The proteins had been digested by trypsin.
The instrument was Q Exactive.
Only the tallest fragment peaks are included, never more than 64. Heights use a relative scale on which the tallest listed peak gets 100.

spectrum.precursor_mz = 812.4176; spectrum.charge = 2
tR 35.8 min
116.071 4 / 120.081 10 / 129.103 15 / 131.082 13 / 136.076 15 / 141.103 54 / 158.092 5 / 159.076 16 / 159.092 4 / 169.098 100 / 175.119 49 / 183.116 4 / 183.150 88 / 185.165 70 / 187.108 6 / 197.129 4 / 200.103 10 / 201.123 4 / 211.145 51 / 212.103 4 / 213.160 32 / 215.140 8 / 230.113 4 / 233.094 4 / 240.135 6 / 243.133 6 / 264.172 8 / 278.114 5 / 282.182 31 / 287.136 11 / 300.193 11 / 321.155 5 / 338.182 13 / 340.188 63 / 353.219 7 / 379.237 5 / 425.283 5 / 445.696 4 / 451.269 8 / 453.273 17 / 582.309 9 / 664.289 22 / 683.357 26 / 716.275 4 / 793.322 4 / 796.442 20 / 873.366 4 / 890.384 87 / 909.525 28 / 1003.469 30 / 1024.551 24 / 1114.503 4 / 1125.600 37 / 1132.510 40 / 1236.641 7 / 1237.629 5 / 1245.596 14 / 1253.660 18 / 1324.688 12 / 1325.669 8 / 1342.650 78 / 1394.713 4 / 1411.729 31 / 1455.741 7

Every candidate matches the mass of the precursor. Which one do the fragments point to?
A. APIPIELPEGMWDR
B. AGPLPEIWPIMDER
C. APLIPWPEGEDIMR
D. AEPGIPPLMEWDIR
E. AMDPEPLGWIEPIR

The answer is APIPIELPEGMWDR, option A. Match counts for b and y ions: 12 for A, 1 for B, 6 for C, 1 for D and 1 for E.

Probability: 0.99
Ions assigned:
m/z 175.12: y1+ +R
m/z 664.29: y5+
m/z 890.38: y7+ +PE
m/z 445.70: y7++
m/z 1003.47: y8+ +L
m/z 1132.51: y9+ +E
m/z 1245.60: y10+ +I
m/z 1342.65: y11+ +P
m/z 1455.74: y12+ +I
m/z 169.10: b2+ +AP
m/z 282.18: b3+ +I
m/z 379.24: b4+ +P
m/z 158.09: y1-NH3+
m/z 873.37: y7-NH3+
m/z 1114.50: y9-H2O+
m/z 264.17: b3-H2O+
m/z 141.10: a2+
m/z 183.15: internal-PI-CO
m/z 211.15: internal-PI
m/z 215.14: internal-IE-CO
m/z 243.13: internal-IE
m/z 340.19: internal-PIE
m/z 453.27: internal-IPIE
m/z 716.28: internal-PEGMWD
m/z 159.09: W immonium